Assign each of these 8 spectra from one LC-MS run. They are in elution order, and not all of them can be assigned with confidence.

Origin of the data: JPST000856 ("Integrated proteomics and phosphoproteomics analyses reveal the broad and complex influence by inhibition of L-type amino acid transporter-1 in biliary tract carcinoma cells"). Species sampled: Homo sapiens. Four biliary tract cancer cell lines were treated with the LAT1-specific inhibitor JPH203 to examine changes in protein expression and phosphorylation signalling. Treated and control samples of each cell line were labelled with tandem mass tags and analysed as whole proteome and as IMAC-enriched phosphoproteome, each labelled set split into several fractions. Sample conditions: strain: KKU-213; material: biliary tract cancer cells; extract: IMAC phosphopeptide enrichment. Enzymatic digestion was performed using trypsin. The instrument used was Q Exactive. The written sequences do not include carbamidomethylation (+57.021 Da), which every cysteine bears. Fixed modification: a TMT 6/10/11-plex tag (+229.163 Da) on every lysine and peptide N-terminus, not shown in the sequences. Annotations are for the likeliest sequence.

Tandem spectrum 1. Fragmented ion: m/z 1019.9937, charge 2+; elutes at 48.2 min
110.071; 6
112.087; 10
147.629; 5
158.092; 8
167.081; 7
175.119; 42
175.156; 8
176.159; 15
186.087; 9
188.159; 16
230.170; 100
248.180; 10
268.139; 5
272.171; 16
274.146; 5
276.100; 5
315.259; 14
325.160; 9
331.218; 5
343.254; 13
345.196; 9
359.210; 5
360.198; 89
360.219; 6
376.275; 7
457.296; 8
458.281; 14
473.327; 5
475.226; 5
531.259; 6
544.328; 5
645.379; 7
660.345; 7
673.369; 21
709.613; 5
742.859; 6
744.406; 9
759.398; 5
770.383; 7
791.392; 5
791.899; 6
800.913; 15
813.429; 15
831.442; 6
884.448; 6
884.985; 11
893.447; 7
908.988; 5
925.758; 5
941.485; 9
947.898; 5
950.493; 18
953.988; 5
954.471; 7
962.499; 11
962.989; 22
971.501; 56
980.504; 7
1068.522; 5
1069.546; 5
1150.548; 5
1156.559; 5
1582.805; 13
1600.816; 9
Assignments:
112.087: R-NH3 immonium
158.092: y1-NH3
175.119: y1
230.170: intact tag
315.259: a1
343.254: b1
360.198: y3
457.296: b2
475.226: y4
544.328: b3
645.379: a4
673.369: b4
742.859: y14-H3PO4 2+
744.406: b5
770.383: y7-H2O
813.429: b6-H2O
831.442: b6
Best candidate: LNSEASPS(+79.97)REAIN(+0.98)GQR
Chance of being right: 0.90
Modified residues: phosphorylation on S8 and deamidation on N13
Chemical formula: C77[13C]4H137N25[15N]O33P
Bonds covered: 9 of 15
Source protein: Chromatin assembly factor 1 subunit A (CHAF1A, Q13111)

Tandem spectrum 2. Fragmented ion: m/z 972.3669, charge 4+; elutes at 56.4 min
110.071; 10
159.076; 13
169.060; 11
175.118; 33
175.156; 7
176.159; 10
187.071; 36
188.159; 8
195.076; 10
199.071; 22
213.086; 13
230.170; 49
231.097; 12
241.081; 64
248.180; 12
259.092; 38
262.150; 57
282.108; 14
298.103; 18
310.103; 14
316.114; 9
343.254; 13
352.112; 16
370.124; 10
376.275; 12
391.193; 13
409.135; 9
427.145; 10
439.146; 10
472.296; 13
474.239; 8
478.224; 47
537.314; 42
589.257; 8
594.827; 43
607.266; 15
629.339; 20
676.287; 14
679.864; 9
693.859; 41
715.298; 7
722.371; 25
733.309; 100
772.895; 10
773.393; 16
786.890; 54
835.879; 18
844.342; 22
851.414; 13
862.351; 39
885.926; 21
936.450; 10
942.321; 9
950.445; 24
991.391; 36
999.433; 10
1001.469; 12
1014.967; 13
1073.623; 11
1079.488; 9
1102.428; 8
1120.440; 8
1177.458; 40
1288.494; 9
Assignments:
159.076: internal-EG-CO
169.060: internal-EG-H2O
175.118: y1
187.071: internal-EG
230.170: intact tag
231.097: internal-EE-CO
241.081: internal-EE-H2O
259.092: internal-EE
262.150: y2
298.103: internal-EGE-H2O
316.114: internal-EGE
343.254: b1
391.193: y3
472.296: b2
478.224: y4
537.314: b5 2+
589.257: y5-H2O
594.827: b6 2+
607.266: y5
629.339: b7-H3PO4 2+
676.287: y6-H3PO4
693.859: b8-H3PO4 2+
722.371: b9-H3PO4 2+
733.309: y7-H3PO4
786.890: b10-H3PO4 2+
835.879: b10 2+
851.414: b11-H3PO4 2+
862.351: y8-H3PO4
942.321: y8-H2O
991.391: y9-H3PO4
999.433: b13-H3PO4 2+
1073.623: b5
1120.440: y10-H3PO4
1177.458: b15 2+
Best candidate: IEKEDDS(+79.97)EGEES(+79.97)EEEEEGEEEGS(+79.97)ESESR
Chance of being right: 0.98
Modified residues: phosphorylation on S7, phosphorylation on S12 and phosphorylation on S23
Chemical formula: C138[13C]8H229N34[15N]2O81P3
Bonds covered: 11 of 27
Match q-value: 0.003
Source protein: SWI/SNF-related matrix-associated actin-dependent regulator of chromatin subfamily A member 4 (SMARCA4, P51532)

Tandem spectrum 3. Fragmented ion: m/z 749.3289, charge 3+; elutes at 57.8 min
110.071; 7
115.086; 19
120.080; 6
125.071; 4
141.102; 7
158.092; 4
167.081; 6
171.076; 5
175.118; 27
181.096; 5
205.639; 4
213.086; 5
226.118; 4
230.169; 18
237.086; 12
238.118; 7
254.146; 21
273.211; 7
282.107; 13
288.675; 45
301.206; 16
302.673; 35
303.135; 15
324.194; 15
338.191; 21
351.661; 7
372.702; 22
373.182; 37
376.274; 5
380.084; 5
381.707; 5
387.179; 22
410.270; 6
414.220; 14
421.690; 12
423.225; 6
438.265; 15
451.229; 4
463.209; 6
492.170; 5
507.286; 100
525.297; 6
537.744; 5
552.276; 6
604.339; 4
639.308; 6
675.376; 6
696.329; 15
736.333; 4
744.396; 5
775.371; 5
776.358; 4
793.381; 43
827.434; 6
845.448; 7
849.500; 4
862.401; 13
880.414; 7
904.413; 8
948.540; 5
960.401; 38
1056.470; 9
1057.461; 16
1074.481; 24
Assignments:
110.071: H immonium
120.080: F immonium
158.092: y1-NH3
175.118: y1
213.086: internal-PN(+0.98)
226.118: y3 2+
230.169: intact tag
254.146: b3-H3PO4 2+
273.211: a1
301.206: b1
302.673: b4-H3PO4 2+
303.135: b3 2+
338.191: b5-H3PO4 2+
351.661: b4 2+
380.084: internal-PN(+0.98)S(+79.97)
381.707: b6-H3PO4 2+
387.179: b5 2+
410.270: a2
421.690: b6-H2O 2+
438.265: b2
451.229: y3
507.286: b3-H3PO4
537.744: y10-H3PO4 2+
552.276: y4
604.339: b4-H3PO4
639.308: y5
675.376: b5-H3PO4
696.329: y6
775.371: y7-H2O
776.358: y7-NH3
793.381: y7
862.401: y8-H3PO4
1074.481: y10-H3PO4
Best candidate: AHS(+79.97)PASTLPN(+0.98)S(+79.97)PGSTFER
Chance of being right: 0.85
Modified residues: phosphorylation on S3, deamidation on N10 and phosphorylation on S11
Chemical formula: C87[13C]4H143N24[15N]O37P2
Bonds covered: 11 of 17
Source protein: Collagen alpha-1(XVII) chain (COL17A1, Q9UMD9)

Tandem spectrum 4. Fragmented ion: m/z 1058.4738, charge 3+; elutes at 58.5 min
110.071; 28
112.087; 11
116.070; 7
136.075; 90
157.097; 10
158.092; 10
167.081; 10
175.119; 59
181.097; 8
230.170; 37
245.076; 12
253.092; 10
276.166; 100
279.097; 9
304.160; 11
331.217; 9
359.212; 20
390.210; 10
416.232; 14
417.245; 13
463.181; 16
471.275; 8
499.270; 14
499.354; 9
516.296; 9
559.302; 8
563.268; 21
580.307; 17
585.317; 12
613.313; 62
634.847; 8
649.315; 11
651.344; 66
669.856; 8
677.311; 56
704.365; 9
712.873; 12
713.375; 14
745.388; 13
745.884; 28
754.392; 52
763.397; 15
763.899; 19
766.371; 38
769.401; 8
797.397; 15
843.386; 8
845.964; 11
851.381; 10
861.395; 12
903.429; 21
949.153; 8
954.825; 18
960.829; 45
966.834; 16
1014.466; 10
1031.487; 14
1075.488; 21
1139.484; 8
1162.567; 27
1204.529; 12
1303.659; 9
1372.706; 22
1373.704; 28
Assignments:
112.087: R-NH3 immonium
158.092: y1-NH3
175.119: y1
230.170: intact tag
276.166: y2
390.210: y3
499.354: b2
634.847: b9-H3PO4 2+
851.381: y8
1162.567: y11
1372.706: y13
1373.704: y13 M+1
Best candidate: LREQGT(+79.97)ESRSS(+79.97)T(+79.97)PLPTISSSAENTR
Chance of being right: 0.20
Other possibilities: LREQGT(+79.97)ESRS(+79.97)ST(+79.97)PLPTISSSAENTR (0.15); LREQGTES(+79.97)RSS(+79.97)T(+79.97)PLPTISSSAENTR (0.15); LREQGTES(+79.97)RS(+79.97)ST(+79.97)PLPTISSSAENTR (0.10)
The peaks do not settle the modification site.

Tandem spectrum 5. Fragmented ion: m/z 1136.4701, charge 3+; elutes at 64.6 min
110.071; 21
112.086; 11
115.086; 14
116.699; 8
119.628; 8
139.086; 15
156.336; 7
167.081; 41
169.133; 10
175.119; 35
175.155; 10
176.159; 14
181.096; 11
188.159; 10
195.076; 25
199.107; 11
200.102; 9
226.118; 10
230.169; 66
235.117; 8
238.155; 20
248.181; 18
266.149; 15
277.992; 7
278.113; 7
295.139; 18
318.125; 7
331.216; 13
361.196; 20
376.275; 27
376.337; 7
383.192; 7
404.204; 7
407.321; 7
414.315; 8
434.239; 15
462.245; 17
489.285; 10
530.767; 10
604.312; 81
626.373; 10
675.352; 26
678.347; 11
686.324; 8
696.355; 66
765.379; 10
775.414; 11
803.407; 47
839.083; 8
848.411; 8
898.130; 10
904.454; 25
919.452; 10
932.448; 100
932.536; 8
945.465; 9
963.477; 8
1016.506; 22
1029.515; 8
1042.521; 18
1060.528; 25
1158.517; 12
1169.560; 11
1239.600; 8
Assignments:
110.071: H immonium
112.086: R-NH3 immonium
175.119: y1
181.096: internal-PT-H2O
199.107: internal-PT
200.102: internal-AQ
226.118: internal-PQ
230.169: intact tag
235.117: internal-PH
331.216: b1
361.196: y2
383.192: y6-H3PO4 2+
462.245: y3
489.285: b3
530.767: y9-H3PO4 2+
604.312: b4
675.352: b5
678.347: y5-H2O
696.355: y5
765.379: y6-H3PO4
775.414: a6
803.407: b6
904.454: a7
932.448: b7
963.477: y8-H3PO4
1060.528: y9-H3PO4
1158.517: y9
1169.560: b10-H3PO4
Best candidate: TSADAQEPAS(+79.97)PVVS(+79.97)PQQS(+79.97)PPTS(+79.97)PHTWR
Chance of being right: 0.98
Modified residues: phosphorylation on S10, phosphorylation on S14, phosphorylation on S18 and phosphorylation on S22
Chemical formula: C131[13C]4H212N37[15N]O57P4
Bonds covered: 11 of 26
Source protein: RalBP1-associated Eps domain-containing protein 1 (REPS1, Q96D71)

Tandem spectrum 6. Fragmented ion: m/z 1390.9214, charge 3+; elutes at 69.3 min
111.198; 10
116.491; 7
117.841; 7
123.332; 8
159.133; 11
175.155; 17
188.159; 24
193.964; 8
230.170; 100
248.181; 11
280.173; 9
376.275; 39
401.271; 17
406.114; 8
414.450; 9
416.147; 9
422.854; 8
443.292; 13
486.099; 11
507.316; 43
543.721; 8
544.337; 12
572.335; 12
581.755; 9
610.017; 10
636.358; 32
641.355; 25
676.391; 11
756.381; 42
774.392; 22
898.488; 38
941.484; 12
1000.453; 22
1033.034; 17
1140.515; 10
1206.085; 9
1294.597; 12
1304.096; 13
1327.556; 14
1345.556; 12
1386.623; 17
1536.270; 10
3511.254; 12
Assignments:
230.170: intact tag
376.275: y1
443.292: b2
507.316: y2
544.337: a3
572.335: b3
636.358: y3
641.355: b4-H2O
756.381: b5-H2O
774.392: b5
898.488: y5
1000.453: b7-H2O
1033.034: y13 2+
1345.556: b10-H3PO4
1386.623: y9
Best candidate: GRESDEDT(+79.97)EDAS(+79.97)ET(+79.97)DLAKHDEEDYVEMK
Chance of being right: 0.45
Other possibilities: GRES(+79.97)DEDTEDAS(+79.97)ET(+79.97)DLAKHDEEDYVEMK (0.30)
The peaks do not settle the modification site.

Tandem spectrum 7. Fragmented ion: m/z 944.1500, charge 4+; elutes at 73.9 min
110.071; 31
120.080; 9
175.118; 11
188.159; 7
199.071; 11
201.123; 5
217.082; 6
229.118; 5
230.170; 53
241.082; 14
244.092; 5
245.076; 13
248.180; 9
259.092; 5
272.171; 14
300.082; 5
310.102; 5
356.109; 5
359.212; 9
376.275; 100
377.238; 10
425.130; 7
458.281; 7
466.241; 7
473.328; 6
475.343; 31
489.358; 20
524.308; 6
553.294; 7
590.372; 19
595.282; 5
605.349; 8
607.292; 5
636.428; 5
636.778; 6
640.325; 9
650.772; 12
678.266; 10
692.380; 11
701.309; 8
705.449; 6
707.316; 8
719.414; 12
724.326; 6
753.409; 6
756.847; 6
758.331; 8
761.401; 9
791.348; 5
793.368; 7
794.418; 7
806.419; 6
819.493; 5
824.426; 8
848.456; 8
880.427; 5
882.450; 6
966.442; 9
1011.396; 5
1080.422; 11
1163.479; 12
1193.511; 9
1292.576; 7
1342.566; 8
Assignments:
110.071: H immonium
120.080: F immonium
230.170: intact tag
244.092: internal-GAD
359.212: b1
376.275: y1
489.358: y2
553.294: b3
636.428: y3
640.325: b4
701.309: b10 2+
705.449: y4-H3PO4
753.409: b5
758.331: b11 2+
819.493: y5-H3PO4
882.450: b6
Best candidate: EGHSLEM(+15.99)ENENLVENGADS(+79.97)DEDDNS(+79.97)FLK via the M+2 peak
Chance of being right: 0.50
Other possibilities: EGHSLEM(+15.99)ENENLVEN(+0.98)GADS(+79.97)DEDDNS(+79.97)FLK via the M+1 peak (0.40)
Deamidation and a 13C precursor both add about 1 Da.
Source protein: LIM domain and actin-binding protein 1 (LIMA1, Q9UHB6)

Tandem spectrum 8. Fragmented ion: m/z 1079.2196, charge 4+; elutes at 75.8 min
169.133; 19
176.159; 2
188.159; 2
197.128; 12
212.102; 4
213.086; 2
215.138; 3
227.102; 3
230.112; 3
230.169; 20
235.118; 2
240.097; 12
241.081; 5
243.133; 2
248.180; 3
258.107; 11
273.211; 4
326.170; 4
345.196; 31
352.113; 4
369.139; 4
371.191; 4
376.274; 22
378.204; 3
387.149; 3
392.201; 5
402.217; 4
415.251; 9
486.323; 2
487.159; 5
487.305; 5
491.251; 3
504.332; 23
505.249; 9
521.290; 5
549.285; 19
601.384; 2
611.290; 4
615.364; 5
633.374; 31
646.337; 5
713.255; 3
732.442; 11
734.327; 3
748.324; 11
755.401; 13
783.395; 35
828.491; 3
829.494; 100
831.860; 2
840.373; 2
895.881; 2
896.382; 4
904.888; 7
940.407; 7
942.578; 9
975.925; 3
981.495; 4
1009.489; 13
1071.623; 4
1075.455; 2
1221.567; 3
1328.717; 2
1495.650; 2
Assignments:
169.133: internal-PV-CO
197.128: internal-PV
212.102: internal-NP
213.086: internal-PD
215.138: internal-EI-CO
227.102: internal-PE
230.112: internal-AAS
230.169: intact tag
235.118: internal-PH
240.097: internal-EQ-H2O
243.133: internal-EI
258.107: internal-EQ
326.170: internal-PVE
345.196: b1
369.139: internal-EQE-H2O
371.191: internal-IEQ
376.274: y1
387.149: internal-EQE
392.201: b5 2+
402.217: b2
415.251: y5 2+
486.323: y2-H2O
487.159: internal-PDCN
487.305: y2-NH3
504.332: y2
505.249: b7 2+
521.290: a3
549.285: b3
611.290: b9 2+
615.364: y3-H2O
633.374: y3
646.337: b4
713.255: internal-PEPDCN
732.442: y4
748.324: b11 2+
755.401: a5
783.395: b5
829.494: y5
895.881: b14-H3PO4 2+
896.382: b14-H3PO4 2+ M+1
942.578: y6
981.495: a7
1009.489: b7
1071.623: y7
1221.567: b9
1328.717: y9
1495.650: b11
Best candidate: N(+0.98)GFPHPEPDCNPS(+79.97)EAASEESNS(+79.97)EIEQEIPVEQK
Chance of being right: 0.90
Modified residues: deamidation on N1, phosphorylation on S13 and phosphorylation on S22
Chemical formula: C170[13C]8H273N43[15N]2O73P2S
Bonds covered: 16 of 32
Source protein: Nucleolar RNA helicase 2 (DDX21, Q9NR30)